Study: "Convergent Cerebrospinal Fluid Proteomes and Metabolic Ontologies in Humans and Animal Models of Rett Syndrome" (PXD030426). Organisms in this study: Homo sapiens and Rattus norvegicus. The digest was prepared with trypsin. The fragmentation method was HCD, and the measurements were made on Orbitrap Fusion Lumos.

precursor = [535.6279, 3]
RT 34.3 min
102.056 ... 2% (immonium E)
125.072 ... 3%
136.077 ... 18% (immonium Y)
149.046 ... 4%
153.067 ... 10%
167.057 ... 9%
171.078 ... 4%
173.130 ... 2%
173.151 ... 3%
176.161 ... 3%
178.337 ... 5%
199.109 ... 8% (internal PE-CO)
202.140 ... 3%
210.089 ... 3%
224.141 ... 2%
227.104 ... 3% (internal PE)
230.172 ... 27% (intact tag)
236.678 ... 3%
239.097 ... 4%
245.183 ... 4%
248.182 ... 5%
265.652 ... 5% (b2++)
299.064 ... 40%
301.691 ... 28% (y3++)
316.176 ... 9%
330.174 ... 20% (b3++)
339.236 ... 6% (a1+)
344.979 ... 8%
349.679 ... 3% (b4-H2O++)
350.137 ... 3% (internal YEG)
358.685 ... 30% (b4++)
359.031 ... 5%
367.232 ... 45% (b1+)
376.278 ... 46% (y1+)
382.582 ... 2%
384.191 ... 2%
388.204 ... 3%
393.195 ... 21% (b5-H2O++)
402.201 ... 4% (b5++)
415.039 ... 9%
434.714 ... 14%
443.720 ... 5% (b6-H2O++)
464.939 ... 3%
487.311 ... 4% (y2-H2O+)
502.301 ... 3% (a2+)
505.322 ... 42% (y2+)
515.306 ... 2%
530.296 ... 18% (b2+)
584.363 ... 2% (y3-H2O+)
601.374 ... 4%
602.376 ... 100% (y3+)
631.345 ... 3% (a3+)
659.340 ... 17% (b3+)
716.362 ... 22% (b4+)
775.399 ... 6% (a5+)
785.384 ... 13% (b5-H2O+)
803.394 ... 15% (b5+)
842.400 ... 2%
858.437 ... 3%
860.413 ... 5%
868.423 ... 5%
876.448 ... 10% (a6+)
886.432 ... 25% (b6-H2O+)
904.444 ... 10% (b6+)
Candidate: [+229.1629]-HYEGSTVPEK[+229.1629]
Assignment confidence: high
Alternatives: nothing close
Modifications: a TMT 6/10/11-plex tag on the N-terminus and a TMT 6/10/11-plex tag on K10; Chemical formula: C66[13C]8H115N15[15N]2O22; Precursor mass error: +0.4 ppm; Share of listed intensity explained: 76%; Bond coverage: 9 of 9; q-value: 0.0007; Organism: Homo sapiens; Measured neutral mass: 1603.862 Da; Residues whose order the peaks leave open: none